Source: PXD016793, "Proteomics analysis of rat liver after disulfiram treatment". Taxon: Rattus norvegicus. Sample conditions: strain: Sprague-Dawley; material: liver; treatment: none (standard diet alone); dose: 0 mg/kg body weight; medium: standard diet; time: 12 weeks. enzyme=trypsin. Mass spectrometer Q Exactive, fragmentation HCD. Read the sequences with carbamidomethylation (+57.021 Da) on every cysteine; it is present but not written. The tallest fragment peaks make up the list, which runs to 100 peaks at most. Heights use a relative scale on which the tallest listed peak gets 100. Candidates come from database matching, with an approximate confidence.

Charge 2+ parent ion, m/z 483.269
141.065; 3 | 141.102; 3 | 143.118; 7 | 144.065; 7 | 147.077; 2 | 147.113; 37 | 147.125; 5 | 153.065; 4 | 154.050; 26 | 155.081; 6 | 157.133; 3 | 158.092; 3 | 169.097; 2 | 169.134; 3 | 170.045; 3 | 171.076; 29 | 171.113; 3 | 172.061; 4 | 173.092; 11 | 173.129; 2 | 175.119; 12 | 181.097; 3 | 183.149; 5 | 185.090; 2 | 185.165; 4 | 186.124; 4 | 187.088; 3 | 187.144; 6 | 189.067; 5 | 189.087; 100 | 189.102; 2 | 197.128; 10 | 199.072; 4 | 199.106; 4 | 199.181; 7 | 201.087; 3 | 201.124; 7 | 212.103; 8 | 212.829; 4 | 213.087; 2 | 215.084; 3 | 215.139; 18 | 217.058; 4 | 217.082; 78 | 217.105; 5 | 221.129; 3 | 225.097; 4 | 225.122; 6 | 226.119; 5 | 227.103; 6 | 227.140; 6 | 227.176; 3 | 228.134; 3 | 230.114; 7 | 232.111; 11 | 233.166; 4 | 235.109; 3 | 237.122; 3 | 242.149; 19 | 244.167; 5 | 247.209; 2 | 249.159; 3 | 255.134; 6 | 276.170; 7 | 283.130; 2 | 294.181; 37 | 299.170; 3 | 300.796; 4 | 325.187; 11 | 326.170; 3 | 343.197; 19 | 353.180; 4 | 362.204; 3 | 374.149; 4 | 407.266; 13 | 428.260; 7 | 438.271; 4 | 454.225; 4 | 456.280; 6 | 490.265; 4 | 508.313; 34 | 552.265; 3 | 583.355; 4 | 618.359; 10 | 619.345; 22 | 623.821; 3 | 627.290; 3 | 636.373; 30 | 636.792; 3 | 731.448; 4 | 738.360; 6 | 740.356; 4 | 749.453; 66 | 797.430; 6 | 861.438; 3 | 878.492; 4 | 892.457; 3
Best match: SEIQTLFK
Confidence in the match: 99%
Mods: none
Calculated mass: 964.5229 Da
Protein's organism: Rattus norvegicus
Neutral mass: 964.523 Da
Residues the ladder does not order: none
Explained peaks:
  147.113 y1
  187.144 internal TL-CO
  189.087 a2
  197.128 internal TL-H2O
  199.072 b2-H2O
  212.103 internal QT-H2O
  215.139 internal TL
  217.082 b2
  230.114 internal QT
  242.149 internal IQ
  276.170 y2-H2O
  294.181 y2
  325.187 internal IQT-H2O
  343.197 internal IQT
  362.204 internal TLF
  407.266 y3
  456.280 internal IQTL
  490.265 internal QTLF
  508.313 y4
  618.359 y5-H2O
  619.345 y5-NH3
  636.373 y5
  731.448 y6-H2O
  749.453 y6
  878.492 y7